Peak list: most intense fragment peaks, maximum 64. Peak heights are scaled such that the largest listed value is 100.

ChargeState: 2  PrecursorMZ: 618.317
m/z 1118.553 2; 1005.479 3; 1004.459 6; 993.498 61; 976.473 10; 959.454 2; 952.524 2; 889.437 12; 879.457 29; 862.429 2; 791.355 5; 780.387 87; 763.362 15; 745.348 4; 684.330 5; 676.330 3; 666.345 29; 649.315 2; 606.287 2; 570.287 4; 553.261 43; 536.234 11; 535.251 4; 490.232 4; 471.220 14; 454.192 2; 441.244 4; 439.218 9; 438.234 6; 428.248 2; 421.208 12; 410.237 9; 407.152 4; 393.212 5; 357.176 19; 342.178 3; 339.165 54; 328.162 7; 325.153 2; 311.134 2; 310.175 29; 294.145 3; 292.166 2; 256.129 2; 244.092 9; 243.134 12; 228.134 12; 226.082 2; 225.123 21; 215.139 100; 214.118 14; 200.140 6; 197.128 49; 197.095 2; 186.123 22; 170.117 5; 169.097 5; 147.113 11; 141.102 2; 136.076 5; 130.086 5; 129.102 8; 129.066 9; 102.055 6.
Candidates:
- EINVNINEYK - 99%
PTMs: none
Explained intensity: 82%
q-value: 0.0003
Precursor neutral mass: 1234.619 Da
Residues the ladder does not order: E1-I2
Ion assignments: 102.055 = a_1, 129.102 = y_1-H2O, 130.086 = y_1-NH3, 136.076 = imm Y, 147.113 = y_1, 186.123 = internal-NV-CO, 200.140 = internal-IN-CO, 214.118 = internal-NV, 215.139 = a_2, 225.123 = b_2-H2O, 226.082 = internal-NE-H2O, 228.134 = internal-IN, 243.134 = b_2, 244.092 = internal-NE, 292.166 = y_2-H2O, 310.175 = y_2, 328.162 = internal-NVN, 339.165 = b_3-H2O, 342.178 = internal-NIN, 357.176 = b_3, 421.208 = y_3-H2O, 438.234 = b_4-H2O, 439.218 = y_3, 441.244 = internal-INVN, 471.220 = internal-NINE, 535.251 = y_4-H2O, 536.234 = y_4-NH3, 553.261 = y_4, 570.287 = b_5, 649.315 = y_5-NH3, 666.345 = y_5, 763.362 = y_6-NH3, 780.387 = y_6, 862.429 = y_7-NH3, 879.457 = y_7, 976.473 = y_8-NH3, 993.498 = y_8

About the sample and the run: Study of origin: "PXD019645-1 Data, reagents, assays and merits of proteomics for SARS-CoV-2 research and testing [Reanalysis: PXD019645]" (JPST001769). Peptides were produced with trypsin as the protease. The mass spectrometer was Orbitrap Fusion Lumos.